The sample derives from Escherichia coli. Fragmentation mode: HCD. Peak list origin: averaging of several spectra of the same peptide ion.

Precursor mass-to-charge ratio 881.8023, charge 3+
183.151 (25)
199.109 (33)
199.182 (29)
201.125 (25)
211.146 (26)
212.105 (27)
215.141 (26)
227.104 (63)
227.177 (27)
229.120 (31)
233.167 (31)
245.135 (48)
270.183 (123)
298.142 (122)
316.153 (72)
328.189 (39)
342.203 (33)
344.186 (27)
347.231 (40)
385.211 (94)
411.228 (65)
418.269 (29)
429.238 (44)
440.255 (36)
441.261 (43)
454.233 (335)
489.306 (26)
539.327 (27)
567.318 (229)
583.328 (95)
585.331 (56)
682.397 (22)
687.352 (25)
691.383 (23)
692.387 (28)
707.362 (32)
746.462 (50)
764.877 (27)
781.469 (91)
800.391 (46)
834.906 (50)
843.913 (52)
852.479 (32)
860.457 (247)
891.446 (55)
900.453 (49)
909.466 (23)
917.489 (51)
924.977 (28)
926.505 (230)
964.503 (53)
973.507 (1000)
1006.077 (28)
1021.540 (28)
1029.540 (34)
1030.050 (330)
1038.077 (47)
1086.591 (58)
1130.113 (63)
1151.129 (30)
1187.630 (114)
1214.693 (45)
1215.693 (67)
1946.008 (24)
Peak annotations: IP-CO internal = 183.151; PE-CO internal = 199.109; II-CO internal = 199.182; y4-NH3^2 = 201.125; IP internal = 211.146; NP internal = 212.105; PE internal = 227.104; II internal = 227.177; ID internal = 229.120; b2 = 270.183; PEA internal = 298.142; IDS internal = 316.153; y3 = 347.231; b3 = 385.211; y4 = 418.269; IDSI internal = 429.238; b4-H2O = 454.233; y5 = 489.306; b5-H2O = 567.318; b5 = 585.331; y7 = 691.383; y17^2 = 860.457; y9-NH3 = 900.453; y9 = 917.489; y18^2 = 924.977; y19-H2O^2 = 964.503; y19^2 = 973.507; y20^2 = 1030.050; y21^2 = 1086.591; y22^2 = 1130.113; y11 = 1187.630; y19 = 1946.008
Putative peptide: (+43.01)-LIDSIIPEPLGGAHRNPEAMAASLK
Confidence: 0.99
Mods: carbamylation on the N-terminus | Molecular formula: C115H191N33O36S | Theoretical neutral mass: 2642.3850 Da | From protein: Acetyl-coenzyme A carboxylase carboxyl transferase subunit alpha (accA, P0ABD5) | Taxon: Escherichia coli | Order taken from the database: L1-I2, P9-H14, R15-N16, P17-E18, A19-M20, S23-K25